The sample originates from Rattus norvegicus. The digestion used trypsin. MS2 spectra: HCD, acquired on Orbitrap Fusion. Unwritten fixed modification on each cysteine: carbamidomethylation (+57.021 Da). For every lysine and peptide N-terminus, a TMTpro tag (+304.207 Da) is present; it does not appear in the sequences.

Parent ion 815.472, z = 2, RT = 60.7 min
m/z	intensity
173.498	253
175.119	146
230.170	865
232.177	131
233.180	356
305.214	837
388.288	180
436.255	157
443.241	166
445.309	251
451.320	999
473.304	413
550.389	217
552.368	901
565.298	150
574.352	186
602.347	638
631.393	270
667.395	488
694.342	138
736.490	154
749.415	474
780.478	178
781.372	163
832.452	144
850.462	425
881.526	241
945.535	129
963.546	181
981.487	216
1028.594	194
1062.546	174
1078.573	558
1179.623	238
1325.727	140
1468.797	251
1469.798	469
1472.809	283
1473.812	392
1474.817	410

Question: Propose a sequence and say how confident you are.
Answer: MEESLSVVK - confident

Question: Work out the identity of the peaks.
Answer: y1 451.32, intact tag 305.21, b8 1179.62, y2 550.39, b6 981.49, b7-H2O 1062.55, b4 781.37, b1 436.26, y4 736.49, b2 565.30, b3 694.34
Further peaks fit a co-eluting peptide: PAEFTIDTK/2 at m/z 815.47, with b2 473.30, y2 552.37, b3 602.35, y3 667.40, b4 749.42, y4 780.48, b5 850.46, y5 881.53, b6 963.55, y6 1028.59, b7 1078.57